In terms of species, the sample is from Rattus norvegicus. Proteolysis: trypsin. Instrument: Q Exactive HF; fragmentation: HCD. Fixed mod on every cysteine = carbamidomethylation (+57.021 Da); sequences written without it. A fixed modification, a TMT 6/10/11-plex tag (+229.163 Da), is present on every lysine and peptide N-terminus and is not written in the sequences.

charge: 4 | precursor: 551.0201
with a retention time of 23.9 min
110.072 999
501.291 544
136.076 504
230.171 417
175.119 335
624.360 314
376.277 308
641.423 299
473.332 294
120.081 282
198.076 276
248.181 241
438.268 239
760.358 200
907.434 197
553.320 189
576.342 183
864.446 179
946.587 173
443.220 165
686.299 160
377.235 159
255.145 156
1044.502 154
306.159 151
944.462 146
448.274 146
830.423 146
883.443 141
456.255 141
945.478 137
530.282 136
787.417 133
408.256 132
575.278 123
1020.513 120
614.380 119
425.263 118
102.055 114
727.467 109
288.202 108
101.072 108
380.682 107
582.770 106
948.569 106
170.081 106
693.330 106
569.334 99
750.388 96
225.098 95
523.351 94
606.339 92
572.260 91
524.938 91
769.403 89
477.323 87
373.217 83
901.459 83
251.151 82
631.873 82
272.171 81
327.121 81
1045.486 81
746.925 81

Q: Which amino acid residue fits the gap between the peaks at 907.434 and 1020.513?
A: The peaks are 113.079 apart, matching leucine or isoleucine (L/I) with residue mass 113.084.

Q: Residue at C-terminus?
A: Arginine, R.

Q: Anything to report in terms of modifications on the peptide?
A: Nope.

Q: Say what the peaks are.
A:
| m/z | ion |
|---|---|
| 101.072 | immonium Q |
| 102.055 | immonium E |
| 110.072 | immonium H |
| 120.081 | immonium F |
| 175.119 | y1 |
| 230.171 | cleaved tag |
| 306.159 | y2 |
| 443.220 | y3 |
| 572.260 | y4 |
| 575.278 | b3 |
| 582.770 | y10-NH3++ |
| 686.299 | y5 |
| 693.330 | b11-NH3++ |
| 760.358 | b5 |
| 907.434 | b6 |
| 1020.513 | b7 |
| 1044.502 | y9 |

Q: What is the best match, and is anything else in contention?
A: QCGQGFIHSSALNEHMR [99%]

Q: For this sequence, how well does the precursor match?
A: Theoretical m/z 551.0190; mass error +2.0 ppm.

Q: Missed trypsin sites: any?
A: No, none.